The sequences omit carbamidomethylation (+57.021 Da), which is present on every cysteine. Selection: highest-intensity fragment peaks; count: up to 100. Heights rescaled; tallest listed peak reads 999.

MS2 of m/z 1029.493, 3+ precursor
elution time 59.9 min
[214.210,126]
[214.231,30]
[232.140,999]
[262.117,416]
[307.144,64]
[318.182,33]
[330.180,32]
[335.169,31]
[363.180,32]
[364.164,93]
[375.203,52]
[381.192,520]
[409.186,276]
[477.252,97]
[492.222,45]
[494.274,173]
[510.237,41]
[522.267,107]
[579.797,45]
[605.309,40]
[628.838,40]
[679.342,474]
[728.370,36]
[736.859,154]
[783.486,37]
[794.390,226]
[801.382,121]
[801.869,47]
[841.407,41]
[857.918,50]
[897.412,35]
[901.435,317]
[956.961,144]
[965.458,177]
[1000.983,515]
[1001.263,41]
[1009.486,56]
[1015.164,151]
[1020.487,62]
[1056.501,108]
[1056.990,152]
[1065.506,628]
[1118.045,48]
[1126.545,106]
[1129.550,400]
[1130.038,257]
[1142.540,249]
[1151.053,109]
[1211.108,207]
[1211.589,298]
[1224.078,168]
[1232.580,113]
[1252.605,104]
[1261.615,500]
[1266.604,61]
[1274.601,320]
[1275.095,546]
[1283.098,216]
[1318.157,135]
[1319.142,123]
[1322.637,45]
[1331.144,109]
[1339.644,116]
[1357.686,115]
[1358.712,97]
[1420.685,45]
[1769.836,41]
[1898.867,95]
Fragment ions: [(232.140, "y2"), (262.117, "b3"), (318.182, "internal GFI"), (335.169, "internal YK(+43.01)"), (381.192, "a4"), (409.186, "b4"), (494.274, "a5"), (522.267, "b5"), (579.797, "y10++"), (605.309, "b6-H2O"), (679.342, "y12++"), (736.859, "y13++"), (794.390, "y7"), (801.382, "y14++"), (857.918, "y15++"), (901.435, "y16++"), (956.961, "y17-NH3++"), (965.458, "y17++"), (1000.983, "y18++"), (1056.501, "y19-H2O++"), (1056.990, "y19-NH3++"), (1065.506, "y19++"), (1142.540, "y20-NH3++"), (1151.053, "y20++"), (1224.078, "y21-NH3++"), (1232.580, "y21++"), (1274.601, "y22-NH3++"), (1275.095, "y22-NH3++ isotope"), (1283.098, "y22++"), (1331.144, "y23-NH3++"), (1339.644, "y23++"), (1357.686, "y12")]
Possible peptides:
- GFGFITYK(+43.01)EAQSIEDAQAHRPHNVDGR (90%)
Mods: carbamylation on K8
Chemical formula: C134H200N42O43
Calculated monoisotopic mass: 3085.4754 Da
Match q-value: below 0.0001
Source protein: RRM domain-containing protein (DPMN_153994, A0A9D4J5B4)
Position in protein: 57-83
Neutral mass: 3085.457 Da
Order not shown by the fragments: G1-G3, A16-Q17, A18-R20, P21-D25, G26-R27

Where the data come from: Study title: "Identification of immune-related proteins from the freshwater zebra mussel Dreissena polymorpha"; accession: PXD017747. The sample comes from Dreissena polymorpha. Digested with trypsin. Spectra were acquired on Q Exactive HF.